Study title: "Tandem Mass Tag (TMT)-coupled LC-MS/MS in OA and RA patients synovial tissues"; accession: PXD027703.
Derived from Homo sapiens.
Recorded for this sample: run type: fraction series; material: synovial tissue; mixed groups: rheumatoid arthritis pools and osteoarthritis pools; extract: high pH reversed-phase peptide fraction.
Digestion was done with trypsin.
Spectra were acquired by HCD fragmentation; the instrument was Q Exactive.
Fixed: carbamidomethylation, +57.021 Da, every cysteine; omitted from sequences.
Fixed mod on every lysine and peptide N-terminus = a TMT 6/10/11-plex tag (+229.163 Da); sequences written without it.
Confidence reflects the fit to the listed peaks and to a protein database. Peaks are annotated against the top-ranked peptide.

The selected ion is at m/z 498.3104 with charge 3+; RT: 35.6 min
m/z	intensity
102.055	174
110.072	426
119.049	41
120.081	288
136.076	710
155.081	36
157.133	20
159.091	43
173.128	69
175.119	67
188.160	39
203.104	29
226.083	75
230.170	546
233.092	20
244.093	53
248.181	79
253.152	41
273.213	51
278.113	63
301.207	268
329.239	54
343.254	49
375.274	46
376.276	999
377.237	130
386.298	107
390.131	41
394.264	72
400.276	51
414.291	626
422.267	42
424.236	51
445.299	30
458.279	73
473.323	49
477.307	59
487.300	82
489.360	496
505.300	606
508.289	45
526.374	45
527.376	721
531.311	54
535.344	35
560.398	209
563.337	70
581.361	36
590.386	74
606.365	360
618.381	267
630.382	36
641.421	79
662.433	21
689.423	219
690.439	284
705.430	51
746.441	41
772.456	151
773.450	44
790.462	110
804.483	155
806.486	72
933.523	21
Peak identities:
* 376.276 = y1
* 489.360 = y2
* 560.398 = y3
* 301.207 = b1
* 414.291 = b2
* 527.376 = b3
* 690.439 = b4
* 804.483 = b5
* 933.523 = b6
* 531.311 = y7-H2O++
* 273.213 = a1
* 386.298 = a2
* 226.083 = int. NE-H2O
* 244.093 = int. NE
* 278.113 = int. YN
* 102.055 = immonium E
* 136.076 = immonium Y
* 230.170 = cleaved tag
Best candidate: ALIYNEALK (99%)
PTMs: only the fixed ones | Formula: C64[13C]8H119N13[15N]2O18 | Precursor mass error: +1.8 ppm | Share of listed intensity explained: 56% | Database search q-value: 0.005 | Protein match: Protein S100-A6 (S100A6, P06703) | Taxon: Homo sapiens | Neutral mass: 1491.909 Da | Stretches of unproven order: none